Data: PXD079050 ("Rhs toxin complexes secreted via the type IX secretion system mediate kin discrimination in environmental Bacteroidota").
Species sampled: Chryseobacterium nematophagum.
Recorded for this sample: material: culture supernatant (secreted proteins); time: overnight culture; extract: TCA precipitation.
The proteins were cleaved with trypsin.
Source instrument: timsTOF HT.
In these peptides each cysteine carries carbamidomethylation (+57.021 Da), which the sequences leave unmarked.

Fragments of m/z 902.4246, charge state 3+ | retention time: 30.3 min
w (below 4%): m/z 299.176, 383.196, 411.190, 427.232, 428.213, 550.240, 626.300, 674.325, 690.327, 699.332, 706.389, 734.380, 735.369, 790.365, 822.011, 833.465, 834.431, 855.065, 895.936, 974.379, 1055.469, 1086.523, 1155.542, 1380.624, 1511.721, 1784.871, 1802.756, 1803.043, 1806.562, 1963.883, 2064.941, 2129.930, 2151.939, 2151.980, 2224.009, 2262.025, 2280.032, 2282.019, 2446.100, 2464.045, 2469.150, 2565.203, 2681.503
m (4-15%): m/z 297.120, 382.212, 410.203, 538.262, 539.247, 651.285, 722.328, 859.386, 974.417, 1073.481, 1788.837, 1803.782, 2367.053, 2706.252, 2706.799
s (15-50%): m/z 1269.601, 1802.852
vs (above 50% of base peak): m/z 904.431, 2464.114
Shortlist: {"AAVPSGASTGEHEAVELRDGGSEYMGK": "90%"}
Modified residues: none; Formula: C112H177N33O43S; Intensity explained: 24%; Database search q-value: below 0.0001; Protein: Enolase (eno, A0A3M7TCH9); Residues: 35-61; Organism: Chryseobacterium nematophagum
Annotated peaks: y10(2+) at 550.240 | y25(3+) at 855.065 | y14 at 1511.721 | y18 at 1963.883 | y19 at 2064.941 | y20 at 2151.980 | y22-18 at 2262.025 | y22 at 2280.032 | y23 at 2367.053 | y24-18 at 2446.100 | y24 at 2464.114